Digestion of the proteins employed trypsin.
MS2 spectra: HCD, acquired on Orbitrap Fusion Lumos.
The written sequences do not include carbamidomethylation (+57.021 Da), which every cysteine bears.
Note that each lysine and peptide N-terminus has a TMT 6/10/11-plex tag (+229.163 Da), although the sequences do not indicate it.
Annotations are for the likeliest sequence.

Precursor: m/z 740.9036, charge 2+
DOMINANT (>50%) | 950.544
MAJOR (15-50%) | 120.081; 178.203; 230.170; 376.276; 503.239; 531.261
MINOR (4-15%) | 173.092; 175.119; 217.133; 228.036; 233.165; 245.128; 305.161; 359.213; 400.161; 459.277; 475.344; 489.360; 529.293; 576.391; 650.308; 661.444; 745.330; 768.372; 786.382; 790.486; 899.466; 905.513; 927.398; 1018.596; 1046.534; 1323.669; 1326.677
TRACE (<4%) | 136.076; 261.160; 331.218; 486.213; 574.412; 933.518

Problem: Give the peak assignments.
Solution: 175.119 [y1 +R] | 950.544 [y8] | 359.213 [b1 +E] | 531.261 [b3 +GD] | 786.382 [b6 +PGT] | 899.466 [b7 +I] | 1046.534 [b8 +F] | 305.161 [y2-NH3] | 933.518 [y8-NH3] | 768.372 [b6-H2O] | 331.218 [a1] | 233.165 [internal IF-CO] | 261.160 [internal IF] | 120.081 [imm(F)] | 230.170 [tag ion]

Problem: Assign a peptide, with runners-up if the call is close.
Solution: EGDPGTIFLFR (confidence 99%)

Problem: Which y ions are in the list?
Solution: y1 and y8.

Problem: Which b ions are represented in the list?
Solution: b1, b3, b6, b7 and b8.

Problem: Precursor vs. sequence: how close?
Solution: The error is +0.1 ppm, given a calculated m/z of 740.9035.